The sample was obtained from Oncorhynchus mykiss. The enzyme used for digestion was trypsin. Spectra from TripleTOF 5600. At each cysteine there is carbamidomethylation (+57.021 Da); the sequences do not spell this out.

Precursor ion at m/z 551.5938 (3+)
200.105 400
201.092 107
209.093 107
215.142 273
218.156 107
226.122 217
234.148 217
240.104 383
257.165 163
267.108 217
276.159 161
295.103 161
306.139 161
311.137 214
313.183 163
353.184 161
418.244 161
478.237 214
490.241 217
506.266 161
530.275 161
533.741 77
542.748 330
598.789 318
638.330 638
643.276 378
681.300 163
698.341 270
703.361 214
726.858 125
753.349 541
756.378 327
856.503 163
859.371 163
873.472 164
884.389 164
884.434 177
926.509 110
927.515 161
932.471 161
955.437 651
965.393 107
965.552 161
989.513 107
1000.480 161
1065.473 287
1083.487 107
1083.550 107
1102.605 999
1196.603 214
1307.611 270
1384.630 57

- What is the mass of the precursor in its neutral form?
  1651.760 Da, where the mass equals 3 times (m/z − 1.00728).

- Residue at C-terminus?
  Arginine, symbol R.

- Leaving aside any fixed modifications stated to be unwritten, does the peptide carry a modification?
  No, none.

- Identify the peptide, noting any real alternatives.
  EQAQIQAMDGYKDR
Confidence in the match: 99%

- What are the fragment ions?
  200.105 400 ?
201.092 107 ?
209.093 107 ?
215.142 273 ?
218.156 107 ?
226.122 217 ?
234.148 217 ?
240.104 383 ?
257.165 163 ?
267.108 217 ?
276.159 161 ?
295.103 161 ?
306.139 161 ?
311.137 214 b3-H2O
313.183 163 ?
353.184 161 ?
418.244 161 y3
478.237 214 ?
490.241 217 ?
506.266 161 ?
530.275 161 ?
533.741 77 y9-NH3^2+
542.748 330 ?
598.789 318 y10^2+
638.330 638 y5
643.276 378 ?
681.300 163 ?
698.341 270 b6
703.361 214 ?
726.858 125 ?
753.349 541 y6
756.378 327 ?
856.503 163 ?
859.371 163 ?
873.472 164 ?
884.389 164 y7
884.434 177 ?
926.509 110 ?
927.515 161 ?
932.471 161 ?
955.437 651 y8
965.393 107 ?
965.552 161 ?
989.513 107 ?
1000.480 161 ?
1065.473 287 y9-H2O
1083.487 107 y9
1083.550 107 ?
1102.605 999 ?
1196.603 214 ?
1307.611 270 y11-NH3
1384.630 57 ?